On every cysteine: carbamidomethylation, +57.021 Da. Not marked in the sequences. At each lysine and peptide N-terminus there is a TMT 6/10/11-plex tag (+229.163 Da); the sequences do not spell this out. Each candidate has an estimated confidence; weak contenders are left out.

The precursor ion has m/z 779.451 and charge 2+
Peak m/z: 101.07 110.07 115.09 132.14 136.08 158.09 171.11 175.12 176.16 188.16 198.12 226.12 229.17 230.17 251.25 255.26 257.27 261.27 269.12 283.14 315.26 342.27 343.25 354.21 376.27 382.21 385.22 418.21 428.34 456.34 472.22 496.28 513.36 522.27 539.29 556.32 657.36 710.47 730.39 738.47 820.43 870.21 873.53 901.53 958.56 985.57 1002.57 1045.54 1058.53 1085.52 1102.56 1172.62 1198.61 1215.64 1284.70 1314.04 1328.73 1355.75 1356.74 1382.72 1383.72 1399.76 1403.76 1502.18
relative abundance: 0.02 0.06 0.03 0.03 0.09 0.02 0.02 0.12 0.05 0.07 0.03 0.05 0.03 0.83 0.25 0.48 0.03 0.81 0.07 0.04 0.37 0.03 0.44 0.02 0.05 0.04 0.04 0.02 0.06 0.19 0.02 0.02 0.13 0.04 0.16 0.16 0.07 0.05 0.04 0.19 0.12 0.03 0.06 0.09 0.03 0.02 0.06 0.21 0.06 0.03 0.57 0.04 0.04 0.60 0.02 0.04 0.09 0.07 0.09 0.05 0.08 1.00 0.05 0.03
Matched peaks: 101.07 (immonium Q), 136.08 (immonium Y), 158.09 (y1-NH3), 171.11 (int(IG)), 175.12 (y1), 198.12 (int(PQ-CO)), 226.12 (int(PQ)), 230.17 (intact tag), 269.12 (int(PGN)), 283.14 (int(GPQ)), 315.26 (a1), 343.25 (b1), 382.21 (int(PGNL)), 385.22 (y3-NH3), 428.34 (a2), 456.34 (b2), 513.36 (b3), 539.29 (y5-NH3), 556.32 (y5), 657.36 (y6), 710.47 (a5), 738.47 (b5), 820.43 (y7), 873.53 (a6), 901.53 (b6), 1002.57 (b7), 1045.54 (y9), 1085.52 (y10-NH3), 1102.56 (y10), 1198.61 (y11-NH3), 1215.64 (y11)
Sequence: IIGPQYTPGNLR
Confidence in the match: 0.99
Alternative assignments: n/a
Calculated monoisotopic mass: 1556.8878 Da; Backbone bonds with an ion: 7 of 11; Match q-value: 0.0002; Organism: Mytilus galloprovincialis; Residues the ladder does not order: P4-Q5, P8-L11

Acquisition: Source organism: Mytilus galloprovincialis. Sample details: run type: fraction series; material: gills; mixed conditions: control, solvent control (acetone) and TDCPP 10 µg/L at 7 and 28 days; extract: high pH reversed-phase peptide fraction; fraction: fraction 7. enzyme=trypsin. Recorded on LTQ Orbitrap Elite.